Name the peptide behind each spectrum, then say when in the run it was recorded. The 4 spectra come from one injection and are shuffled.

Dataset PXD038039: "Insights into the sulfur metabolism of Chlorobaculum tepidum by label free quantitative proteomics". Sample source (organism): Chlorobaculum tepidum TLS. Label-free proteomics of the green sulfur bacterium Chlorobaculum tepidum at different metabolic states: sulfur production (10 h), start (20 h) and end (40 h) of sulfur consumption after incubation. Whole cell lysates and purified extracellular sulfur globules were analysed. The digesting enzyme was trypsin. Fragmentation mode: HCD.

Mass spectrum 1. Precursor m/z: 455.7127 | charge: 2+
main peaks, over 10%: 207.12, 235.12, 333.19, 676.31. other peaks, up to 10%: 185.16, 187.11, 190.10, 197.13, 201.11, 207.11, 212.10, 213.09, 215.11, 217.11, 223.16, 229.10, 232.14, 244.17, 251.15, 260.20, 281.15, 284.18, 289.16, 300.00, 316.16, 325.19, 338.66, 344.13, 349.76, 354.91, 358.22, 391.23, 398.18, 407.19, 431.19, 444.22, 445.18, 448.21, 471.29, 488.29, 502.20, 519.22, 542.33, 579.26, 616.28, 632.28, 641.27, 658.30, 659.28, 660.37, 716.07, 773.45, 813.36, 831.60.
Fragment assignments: 232.14 is y2 +GR; 333.19 is y3 +T; 448.21 is y4 +D; 579.26 is y5 +M; 676.31 is y6 +P; 338.66 is y6^2; 813.36 is y7 +H; 407.19 is y7^2; 235.12 is b2 +PH; 215.11 is y2-17; 316.16 is y3-17; 431.19 is y4-17; 658.30 is y6-18; 659.28 is y6-17; 398.18 is y7-18^2; 217.11 is b2-18; 207.12 is a2; 201.11 is PM-28 internal; 229.10 is PM internal; 344.13 is PMD internal; 445.18 is PMDT internal; 502.20 is PMDTG internal
Top hit: PHPMDTGR
Posterior probability: 99%
Alternatives: none
Elution time: 91.8 minutes

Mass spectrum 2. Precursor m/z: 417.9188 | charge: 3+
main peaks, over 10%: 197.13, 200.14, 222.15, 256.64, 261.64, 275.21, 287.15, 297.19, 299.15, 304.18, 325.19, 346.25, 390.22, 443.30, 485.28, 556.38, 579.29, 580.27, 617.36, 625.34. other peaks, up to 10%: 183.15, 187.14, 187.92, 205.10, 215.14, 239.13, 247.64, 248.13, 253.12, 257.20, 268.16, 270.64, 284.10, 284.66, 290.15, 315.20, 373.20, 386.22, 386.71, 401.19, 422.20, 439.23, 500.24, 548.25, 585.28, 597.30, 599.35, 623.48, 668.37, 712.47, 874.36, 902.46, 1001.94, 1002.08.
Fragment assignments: 275.21 is y2 +KK; 346.25 is y3 +A; 443.30 is y4 +P; 222.15 is y4^2; 556.38 is y5 +I; 712.47 is y7 +GV; 197.13 is b2 +PV; 268.16 is b3 +A; 325.19 is b4 +G; 439.23 is b5 +N; 597.30 is b7 +TG; 257.20 is y2-18; 422.20 is b5-17; 579.29 is b7-18; 580.27 is b7-17; 297.19 is a4
Top hit: PVAGNTGVIPAKK
Posterior probability: 99%
Alternatives: none
Elution time: 54.7 minutes

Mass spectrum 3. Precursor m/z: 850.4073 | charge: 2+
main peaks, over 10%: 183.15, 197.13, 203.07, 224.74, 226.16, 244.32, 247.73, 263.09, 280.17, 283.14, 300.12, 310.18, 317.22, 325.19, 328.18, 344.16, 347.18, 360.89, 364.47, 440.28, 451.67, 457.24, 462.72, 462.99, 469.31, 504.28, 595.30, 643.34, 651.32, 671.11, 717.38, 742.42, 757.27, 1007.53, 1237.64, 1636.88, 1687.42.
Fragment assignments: 310.18 is y2 +YK; 457.24 is y3 +F; 643.34 is y5 +SV; 742.42 is y6 +V; 1007.53 is y9 +GHA; 651.32 is y11^2 +M(+15.99)F; 203.07 is b2 +SD; 300.12 is b3 +P; 1237.64 is y11-64; 344.16 is PVM(+15.99) internal
Top hit: SDPVM(+15.99)FGHAVSVFYK
Posterior probability: 99%
Alternatives: none
Elution time: 135.8 minutes

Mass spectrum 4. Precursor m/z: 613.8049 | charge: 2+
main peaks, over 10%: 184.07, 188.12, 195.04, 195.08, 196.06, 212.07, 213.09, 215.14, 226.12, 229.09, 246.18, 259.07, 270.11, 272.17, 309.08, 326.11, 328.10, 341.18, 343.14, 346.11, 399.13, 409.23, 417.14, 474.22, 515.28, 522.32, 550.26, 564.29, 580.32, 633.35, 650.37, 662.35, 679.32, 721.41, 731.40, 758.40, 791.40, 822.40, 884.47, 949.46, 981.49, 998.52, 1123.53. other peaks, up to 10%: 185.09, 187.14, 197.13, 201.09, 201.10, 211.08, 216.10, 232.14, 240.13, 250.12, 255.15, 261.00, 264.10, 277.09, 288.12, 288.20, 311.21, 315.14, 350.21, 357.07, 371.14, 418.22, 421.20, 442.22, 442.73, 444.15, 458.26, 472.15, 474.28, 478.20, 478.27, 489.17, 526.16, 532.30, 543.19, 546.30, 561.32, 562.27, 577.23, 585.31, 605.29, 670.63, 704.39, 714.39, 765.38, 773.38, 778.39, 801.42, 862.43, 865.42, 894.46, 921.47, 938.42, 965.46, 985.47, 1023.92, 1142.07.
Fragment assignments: 272.17 is y2 +PR; 409.23 is y3 +H; 522.32 is y4 +L; 650.37 is y5 +Q; 721.41 is y6 +A; 884.47 is y7 +Y; 998.52 is y8 +N; 229.09 is b2 +NN; 343.14 is b3 +N; 577.23 is b5 +YA; 255.15 is y2-17; 633.35 is y5-17; 704.39 is y6-17; 981.49 is y8-17; 211.08 is b2-18; 212.07 is b2-17; 326.11 is b3-17; 489.17 is b4-17; 938.42 is b8-17; 201.10 is a2; 315.14 is a3; 605.29 is prec-17^2
Top hit: NNNYAQLHPR
Posterior probability: 99%
Alternatives: none
Elution time: 64.5 minutes